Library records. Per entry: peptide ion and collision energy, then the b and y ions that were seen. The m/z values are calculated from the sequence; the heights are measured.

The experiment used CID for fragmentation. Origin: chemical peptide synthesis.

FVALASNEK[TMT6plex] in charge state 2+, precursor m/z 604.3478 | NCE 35
247.144 9 b2
318.181 26 b3
353.700 2 y4^2
376.276 100 y1
389.219 12 y5^2
431.265 26 b4
445.761 13 y6^2
481.279 46 y7^2
502.302 32 b5
505.318 34 y2
530.814 5 y8^2
589.334 61 b6
619.361 29 y3
703.377 8 b7
706.393 79 y4
777.430 58 y5
832.420 26 b8
890.514 18 y6
961.552 13 y7

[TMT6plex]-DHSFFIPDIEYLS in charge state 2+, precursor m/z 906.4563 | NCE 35
488.758 1 b6^2
569.288 1 b3
594.798 6 b8^2
651.340 9 b9^2
716.357 61 b4
797.393 100 b11^2
836.404 29 y7
853.935 41 b12^2
863.425 10 b5
949.488 4 y8
976.509 78 b6
1096.556 1 y9
1188.589 5 b8
1301.673 6 b9
1430.715 3 b10

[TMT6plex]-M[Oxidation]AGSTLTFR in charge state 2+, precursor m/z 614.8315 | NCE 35
175.119 6 y1
322.187 17 y2
362.703 4 y6^2
377.206 44 b1
423.235 13 y3
448.243 29 b2
505.264 7 b3
536.319 20 y4
637.367 13 y5
693.344 21 b5
724.399 11 y6
781.420 46 y7
806.428 48 b6
852.457 100 y8
907.476 41 b7
1054.544 23 b8

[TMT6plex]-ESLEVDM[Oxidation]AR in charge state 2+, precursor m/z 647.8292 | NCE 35
393.191 38 y3
607.287 25 y5
688.371 25 b4
787.440 12 b5
902.467 100 b6

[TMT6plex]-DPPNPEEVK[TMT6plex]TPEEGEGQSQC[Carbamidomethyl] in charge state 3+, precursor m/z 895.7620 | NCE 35
345.197 11 b1
394.139 4 y3
579.219 4 y5
653.346 8 b4
708.262 2 y6
732.909 81 b9^2
750.398 3 b5
765.283 9 y7
783.432 100 b10^2
789.867 6 y12^2
831.959 3 b11^2
839.401 4 y13^2
879.441 4 b6
961.001 33 b13^2
989.512 6 b14^2
1008.484 5 b7
1016.970 6 y16^2
1023.368 2 y9
1054.033 32 b15^2
1073.992 1 y17^2
1082.544 5 b16^2
1107.552 4 b8
1120.421 32 y10
1122.518 4 y18^2
1146.573 39 b17^2
1171.044 25 y19^2
1190.089 14 b18^2
1221.469 21 y11
1254.119 17 b19^2

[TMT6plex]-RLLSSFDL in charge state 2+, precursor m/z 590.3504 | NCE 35
350.239 1 b4^2
394.197 2 y3
467.290 5 b6^2
524.803 100 b7^2
612.439 1 b3
933.572 2 b6

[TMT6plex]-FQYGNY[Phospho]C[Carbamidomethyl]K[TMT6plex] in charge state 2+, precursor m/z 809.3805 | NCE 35
376.276 23 y1
377.239 47 b1
505.297 76 b2
536.306 19 y2
621.265 1 y7^2
668.361 58 b3
725.382 18 b4
779.336 15 y3
839.425 16 b5
893.379 18 y4
950.400 100 y5
1082.455 11 b6
1113.464 74 y6
1241.522 2 y7
1242.485 12 b7

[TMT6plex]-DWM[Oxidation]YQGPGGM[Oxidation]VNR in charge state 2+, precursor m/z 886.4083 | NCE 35
345.197 100 b1
531.276 25 b2
678.312 25 b3
746.361 25 y7
803.383 75 y8
841.375 25 b4
969.434 75 b5
1026.455 25 b6
1094.505 25 y10
1427.620 50 y12

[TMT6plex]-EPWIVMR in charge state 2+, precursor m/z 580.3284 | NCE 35
175.119 6 y1
306.159 2 y2
359.213 44 b1
401.226 2 y6^2
405.228 2 y3
456.266 2 b2
518.312 3 y4
642.345 15 b3
704.391 1 y5
755.429 36 b4
801.444 100 y6
854.497 37 b5
985.538 19 b6

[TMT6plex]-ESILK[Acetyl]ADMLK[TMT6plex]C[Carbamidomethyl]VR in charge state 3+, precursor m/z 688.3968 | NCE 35
359.213 6 b1
396.242 1 y4^2
421.763 5 b5^2
434.218 2 y3
446.245 5 b2
452.784 1 y5^2
457.281 1 b6^2
518.304 100 y6^2
559.329 10 b3
575.817 2 y7^2
611.336 4 y8^2
636.857 1 b9^2
672.413 11 b4
696.389 2 y9^2
752.931 7 y10^2
791.476 3 y4
809.473 4 y11^2
815.486 11 b10^2
842.518 8 b5
852.989 16 y12^2
895.501 9 b11^2
904.560 2 y5
913.556 4 b6
945.036 9 b12^2
1028.583 33 b7
1035.600 3 y6
1150.627 2 y7
1159.623 1 b8
1221.665 3 y8
1391.770 1 y9